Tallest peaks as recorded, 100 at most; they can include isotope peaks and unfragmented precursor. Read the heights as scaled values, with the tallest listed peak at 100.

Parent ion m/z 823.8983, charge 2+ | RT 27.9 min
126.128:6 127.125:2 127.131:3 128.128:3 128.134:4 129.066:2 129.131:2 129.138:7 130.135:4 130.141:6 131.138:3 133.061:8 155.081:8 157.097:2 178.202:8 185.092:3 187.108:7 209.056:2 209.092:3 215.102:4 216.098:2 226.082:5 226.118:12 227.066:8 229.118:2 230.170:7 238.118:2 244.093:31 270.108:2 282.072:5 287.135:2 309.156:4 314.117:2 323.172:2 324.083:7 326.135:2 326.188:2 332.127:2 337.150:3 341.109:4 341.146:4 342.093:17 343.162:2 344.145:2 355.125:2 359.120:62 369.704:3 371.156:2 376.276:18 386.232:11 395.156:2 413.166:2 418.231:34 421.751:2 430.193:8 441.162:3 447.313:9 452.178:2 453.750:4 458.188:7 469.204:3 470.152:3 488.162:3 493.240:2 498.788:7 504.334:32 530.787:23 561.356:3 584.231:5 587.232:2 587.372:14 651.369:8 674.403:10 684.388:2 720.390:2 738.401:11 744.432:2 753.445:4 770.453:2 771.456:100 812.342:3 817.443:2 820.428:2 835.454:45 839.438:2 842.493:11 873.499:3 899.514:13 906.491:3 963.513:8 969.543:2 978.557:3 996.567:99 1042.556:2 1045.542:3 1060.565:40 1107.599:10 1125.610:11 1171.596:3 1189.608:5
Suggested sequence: DQDVEPGAPSM(+15.99)GAK(+229.16)
Match confidence: 99%
Modifications: oxidation on M11 and a TMT 6/10/11-plex tag on K14
Molecular formula: C65[13C]4H112N17[15N]O26S
Precursor mass error: +0.0 ppm
Share of listed intensity explained: 82%
Bonds covered: 12 of 13
Observed mass: 1645.782 Da
Order not fixed by the main ion series: D1-Q2
Ion assignments: 771.456 [y(6)-CH4SO], 996.567 [y(9)-CH4SO], 359.120 [b(3)], 835.454 [y(6)], 1060.565 [y(9)], 504.334 [y(3)], 244.093 [b(2)], 530.787 [y(9) 2+], 376.276 [y(1)], 342.093 [b(3)-NH3], 587.372 [y(4)-CH4SO], 899.514 [y(8)-CH4SO], 226.118 [int(PGA)], 842.493 [y(7)-CH4SO], 1125.610 [y(10)-CH4SO], 738.401 [y(5)], 674.403 [y(5)-CH4SO], 447.313 [y(2)], 430.193 [a(4)], 227.066 [b(2)-NH3], 963.513 [y(8)], 651.369 [y(4)], 155.081 [int(PG)], 498.788 [y(9)-CH4SO 2+], 230.170 [cleaved tag], 458.188 [b(4)], 129.138 [reporter], 187.108 [int(DV-CO)], 130.141 [reporter], 126.128 [reporter], 226.082 [b(2)-H2O], 1189.608 [y(10)], 453.750 [y(7) 2+], 128.134 [reporter], 215.102 [int(DV)], 130.135 [reporter], 341.109 [b(3)-H2O], 441.162 [b(4)-NH3], 906.491 [y(7)], 131.138 [reporter], 127.131 [reporter], 128.128 [reporter], 185.092 [int(PS)], 1171.596 [y(10)-H2O], 812.342 [b(8)], 129.131 [reporter], 314.117 [int(PSM(+15.99)-H2O)], 421.751 [y(7)-CH4SO 2+], 1042.556 [y(9)-H2O], 127.125 [reporter], 216.098 [a(2)], 157.097 [int(PS-CO)], 229.118 [int(VE)], 332.127 [int(PSM(+15.99))], 344.145 [int(DVE)], 817.443 [y(6)-H2O], 587.232 [b(5)], 323.172 [int(PGAP)], 129.066 [int(GA)], 720.390 [y(5)-H2O], 343.162 [int(QDV)], 326.135 [int(DVE-H2O)]

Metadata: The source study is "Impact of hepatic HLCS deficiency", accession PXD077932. Source species: Mus musculus. Recorded for this sample: run type: fraction series; material: liver; genotype: Hlcs floxed; time: 24 h fasted; tmt mix: eGFP-injected control and iCre-injected Hlcs liver knockout; fraction: 21. Proteolysis: trypsin. Recorded with HCD fragmentation (instrument: Orbitrap Fusion Lumos).